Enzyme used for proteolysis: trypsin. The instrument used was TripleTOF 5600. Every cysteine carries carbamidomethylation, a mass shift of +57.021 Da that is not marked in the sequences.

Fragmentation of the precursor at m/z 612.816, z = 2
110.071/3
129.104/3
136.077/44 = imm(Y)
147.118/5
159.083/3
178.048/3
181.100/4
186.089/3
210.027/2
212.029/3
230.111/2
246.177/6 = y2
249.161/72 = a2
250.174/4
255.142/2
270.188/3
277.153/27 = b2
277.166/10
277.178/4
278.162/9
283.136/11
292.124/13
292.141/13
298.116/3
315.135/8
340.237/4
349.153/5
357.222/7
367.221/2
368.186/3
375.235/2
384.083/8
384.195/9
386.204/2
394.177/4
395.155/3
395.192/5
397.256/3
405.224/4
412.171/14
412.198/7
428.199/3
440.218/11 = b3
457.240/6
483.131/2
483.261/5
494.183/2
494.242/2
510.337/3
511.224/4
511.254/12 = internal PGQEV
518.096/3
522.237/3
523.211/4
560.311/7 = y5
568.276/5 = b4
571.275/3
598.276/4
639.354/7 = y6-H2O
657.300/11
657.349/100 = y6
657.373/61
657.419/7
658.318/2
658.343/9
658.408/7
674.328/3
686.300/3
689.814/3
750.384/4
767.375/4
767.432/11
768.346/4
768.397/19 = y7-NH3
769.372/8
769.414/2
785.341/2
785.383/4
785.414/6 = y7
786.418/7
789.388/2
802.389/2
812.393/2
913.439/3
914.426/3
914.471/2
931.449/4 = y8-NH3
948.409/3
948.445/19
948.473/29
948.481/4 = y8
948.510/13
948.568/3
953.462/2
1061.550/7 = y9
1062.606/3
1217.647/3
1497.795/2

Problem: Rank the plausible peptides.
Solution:
1. YLYQPGQEVK | secure, 99%

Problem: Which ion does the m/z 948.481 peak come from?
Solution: m/z 948.481: y8, the last 8 residues (YQPGQEVK), charge 1+.

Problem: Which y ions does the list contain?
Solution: y2, y5, y6, y7, y8 and y9.

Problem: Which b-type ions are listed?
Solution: b2, b3 and b4.

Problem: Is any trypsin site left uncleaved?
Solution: None present.